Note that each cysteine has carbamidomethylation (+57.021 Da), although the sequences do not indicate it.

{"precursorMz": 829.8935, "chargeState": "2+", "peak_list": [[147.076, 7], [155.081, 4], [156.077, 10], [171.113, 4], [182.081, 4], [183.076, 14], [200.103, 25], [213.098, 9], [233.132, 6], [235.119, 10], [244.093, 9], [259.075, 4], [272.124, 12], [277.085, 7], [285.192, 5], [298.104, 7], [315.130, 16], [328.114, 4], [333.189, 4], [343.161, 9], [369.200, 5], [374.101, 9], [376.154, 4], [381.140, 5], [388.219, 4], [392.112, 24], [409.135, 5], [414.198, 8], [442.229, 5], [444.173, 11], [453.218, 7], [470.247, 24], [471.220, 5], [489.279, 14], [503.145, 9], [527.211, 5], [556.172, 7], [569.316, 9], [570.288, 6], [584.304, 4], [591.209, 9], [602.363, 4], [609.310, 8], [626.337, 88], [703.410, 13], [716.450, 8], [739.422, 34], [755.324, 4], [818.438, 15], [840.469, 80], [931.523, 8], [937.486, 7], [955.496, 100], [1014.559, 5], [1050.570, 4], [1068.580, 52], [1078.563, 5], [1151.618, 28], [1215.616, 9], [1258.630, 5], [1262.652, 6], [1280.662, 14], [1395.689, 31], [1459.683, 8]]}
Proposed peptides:
1) AQDEM(+15.99)IDTIGVTRGH, probability 99%
Modifications: oxidation on M5
Chemical formula: C67H111N21O26S
Monoisotopic mass: 1657.7730 Da
Error: -0.3 ppm
Explained intensity: 77%
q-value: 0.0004
Source protein: Large ribosomal subunit protein uL3 (rpl-3, P50880)
Precursor neutral mass: 1657.772 Da
Stretches of unproven order: A1-Q2
Identified fragments: 156.077 (y1), 171.113 (internal IG), 183.076 (b2-NH3), 200.103 (b2), 213.098 (y2), 244.093 (internal QD), 259.075 (internal EM(+15.99)-H2O), 277.085 (internal EM(+15.99)), 298.104 (b3-NH3), 315.130 (b3), 369.200 (y3), 374.101 (internal DEM(+15.99)-H2O), 376.154 (internal M(+15.99)ID), 392.112 (internal DEM(+15.99)), 444.173 (b4), 453.218 (y4-NH3), 470.247 (y4), 527.211 (b5-CH4SO), 569.316 (y5), 591.209 (b5), 609.310 (y6-NH3), 626.337 (y6), 739.422 (y7), 755.324 (b7-CH4SO), 840.469 (y8), 937.486 (y9-H2O), 955.496 (y9), 1050.570 (y10-H2O), 1068.580 (y10), 1151.618 (y11-CH4SO), 1215.616 (y11), 1280.662 (y12-CH4SO), 1395.689 (y13-CH4SO), 1459.683 (y13)

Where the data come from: Sample origin: Caenorhabditis elegans. Sample details: strain: syp-4::ha(ie29); gfp::cosa-1(meIs8); genotype: HA-tagged SYP-4, GFP-tagged COSA-1; material: meiotic nuclei from germline; time: young adult (48 hours after L1); medium: peptone-enriched nematode growth medium with E. coli OP50; treatment: bait: anti-HA antibody (SYP-4::HA); extract: anti-HA immunoprecipitation, in-gel digestion. enzyme=chymotrypsin.